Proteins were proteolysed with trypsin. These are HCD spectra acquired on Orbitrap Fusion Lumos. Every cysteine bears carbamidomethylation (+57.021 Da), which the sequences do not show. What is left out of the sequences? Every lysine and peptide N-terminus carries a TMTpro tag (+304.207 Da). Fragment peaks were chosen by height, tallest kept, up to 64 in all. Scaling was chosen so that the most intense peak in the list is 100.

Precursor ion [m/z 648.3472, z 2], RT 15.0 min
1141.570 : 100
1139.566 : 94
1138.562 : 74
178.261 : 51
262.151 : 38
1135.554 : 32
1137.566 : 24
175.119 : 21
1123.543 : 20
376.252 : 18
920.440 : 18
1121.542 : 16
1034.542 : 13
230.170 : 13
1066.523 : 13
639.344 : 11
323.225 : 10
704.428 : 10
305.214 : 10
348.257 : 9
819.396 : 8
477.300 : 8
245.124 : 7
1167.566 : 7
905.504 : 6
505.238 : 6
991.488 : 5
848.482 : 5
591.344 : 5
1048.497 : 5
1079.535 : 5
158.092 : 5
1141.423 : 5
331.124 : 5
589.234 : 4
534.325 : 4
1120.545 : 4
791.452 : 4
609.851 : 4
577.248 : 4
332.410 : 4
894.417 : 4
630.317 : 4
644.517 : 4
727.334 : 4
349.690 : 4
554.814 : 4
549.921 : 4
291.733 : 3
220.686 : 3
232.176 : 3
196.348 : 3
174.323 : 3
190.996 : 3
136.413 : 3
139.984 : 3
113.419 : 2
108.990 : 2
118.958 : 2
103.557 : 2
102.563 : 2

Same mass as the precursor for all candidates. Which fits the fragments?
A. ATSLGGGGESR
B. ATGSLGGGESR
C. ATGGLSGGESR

Choose C, ATGGLSGGESR. The b and y ions that match come to 11 for A, 12 for B and 14 for C.

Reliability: 99%
Assignments:
* 158.092 = y1-NH3
* 175.119 = y1
* 245.124 = y2-NH3
* 262.151 = y2
* 305.214 = tag ion
* 331.124 = SGGE internal
* 348.257 = a1
* 376.252 = b1
* 477.300 = b2
* 505.238 = y5
* 534.325 = b3
* 591.344 = b4
* 639.344 = p-H2O++
* 704.428 = b5
* 791.452 = b6
* 819.396 = y9
* 848.482 = b7
* 905.504 = b8
* 920.440 = y10
* 1034.542 = b9